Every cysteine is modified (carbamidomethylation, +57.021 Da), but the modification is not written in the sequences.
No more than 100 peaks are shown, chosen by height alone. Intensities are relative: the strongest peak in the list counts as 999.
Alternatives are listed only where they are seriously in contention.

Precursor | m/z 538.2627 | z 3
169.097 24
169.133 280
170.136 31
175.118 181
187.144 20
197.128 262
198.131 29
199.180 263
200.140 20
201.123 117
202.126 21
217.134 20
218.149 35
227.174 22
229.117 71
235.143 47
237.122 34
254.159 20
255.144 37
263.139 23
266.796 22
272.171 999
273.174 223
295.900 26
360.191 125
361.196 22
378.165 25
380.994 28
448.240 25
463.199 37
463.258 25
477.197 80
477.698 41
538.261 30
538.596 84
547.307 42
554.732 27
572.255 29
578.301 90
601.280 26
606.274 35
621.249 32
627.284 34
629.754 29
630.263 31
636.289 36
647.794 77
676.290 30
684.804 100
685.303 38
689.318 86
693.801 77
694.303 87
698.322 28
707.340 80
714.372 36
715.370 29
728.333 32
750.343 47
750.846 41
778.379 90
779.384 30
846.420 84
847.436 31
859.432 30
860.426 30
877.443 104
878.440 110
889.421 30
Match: LIDQSTQEIVETAK and a calcium ion in place of two protons (+37.947 Da), position not fixed by the fragments
Conf.: 90%
From protein: Small ribosomal subunit protein uS10 (rpsJ, Q9HWD4) | Location: 17-30 | Neutral mass: 1611.766 Da
Assigned peaks: 199.180 [a2] | 201.123 [y2-NH3] | 684.804 [y12-H2O²⁺] | 694.303 [y12²⁺ iso1] | 693.801 [y12²⁺] | 750.343 [y13²⁺] | 547.307 [y5] | 750.846 [y13²⁺ iso1] | 685.303 [y12-H2O²⁺ iso1] | 636.289 [y11²⁺] | 218.149 [y2] | 627.284 [y11-H2O²⁺] | 538.261 [p³⁺] | 572.255 [y10²⁺] | 448.240 [y4] | 227.174 [b2] | 202.126 [y2-NH3 iso1] | 200.140 [y2-H2O]

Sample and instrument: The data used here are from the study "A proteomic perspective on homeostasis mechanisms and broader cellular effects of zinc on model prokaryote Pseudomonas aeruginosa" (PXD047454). Species: Pseudomonas aeruginosa PAO1. Sample details: material: cells; medium: M9 minimal medium; time: 16 h (mid-log phase). Proteolytic enzyme: trypsin. Instrument of acquisition: Q Exactive.